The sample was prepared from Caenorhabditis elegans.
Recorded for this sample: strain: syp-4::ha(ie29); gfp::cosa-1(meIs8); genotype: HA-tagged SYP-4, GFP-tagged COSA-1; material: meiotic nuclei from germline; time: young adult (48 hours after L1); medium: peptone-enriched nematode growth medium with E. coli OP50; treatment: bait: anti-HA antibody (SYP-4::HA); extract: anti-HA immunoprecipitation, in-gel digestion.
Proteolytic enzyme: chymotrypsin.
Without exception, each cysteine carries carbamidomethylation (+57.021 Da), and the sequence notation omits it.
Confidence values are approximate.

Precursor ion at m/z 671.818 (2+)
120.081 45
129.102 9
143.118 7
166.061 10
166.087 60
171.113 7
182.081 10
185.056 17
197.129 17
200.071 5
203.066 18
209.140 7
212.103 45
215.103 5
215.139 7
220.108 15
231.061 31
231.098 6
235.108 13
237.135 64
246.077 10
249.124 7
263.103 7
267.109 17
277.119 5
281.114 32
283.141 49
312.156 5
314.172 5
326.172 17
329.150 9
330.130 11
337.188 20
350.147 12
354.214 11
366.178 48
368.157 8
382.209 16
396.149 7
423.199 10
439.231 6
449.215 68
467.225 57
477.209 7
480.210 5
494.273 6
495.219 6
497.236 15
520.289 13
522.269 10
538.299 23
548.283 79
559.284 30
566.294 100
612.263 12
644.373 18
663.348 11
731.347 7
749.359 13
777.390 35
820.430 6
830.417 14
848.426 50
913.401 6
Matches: {"VHETVPNAVDDF": 0.99}
PTMs: none | Formula: C59H87N15O21 | Explained intensity: 76% | Cleavages seen: 9 of 11
Assignments: 120.081 = Imm-F | 143.118 = internal AV-CO | 166.087 = y1 | 171.113 = internal AV | 197.129 = internal VP | 203.066 = internal DD-CO | 209.140 = a2 | 212.103 = internal PN | 215.103 = internal VD | 231.061 = internal DD | 231.098 = internal ET | 237.135 = b2 | 263.103 = y2-H2O | 267.109 = internal HE | 281.114 = y2 | 283.141 = internal PNA | 330.130 = internal VDD | 350.147 = internal HET-H2O | 366.178 = b3 | 368.157 = internal HET | 382.209 = internal VPNA | 439.231 = a4 | 449.215 = b4-H2O | 467.225 = b4 | 497.236 = internal PNAVD | 538.299 = a5 | 548.283 = b5-H2O | 566.294 = b5 | 612.263 = internal PNAVDD | 663.348 = b6 | 777.390 = b7 | 820.430 = a8 | 830.417 = b8-H2O | 848.426 = b8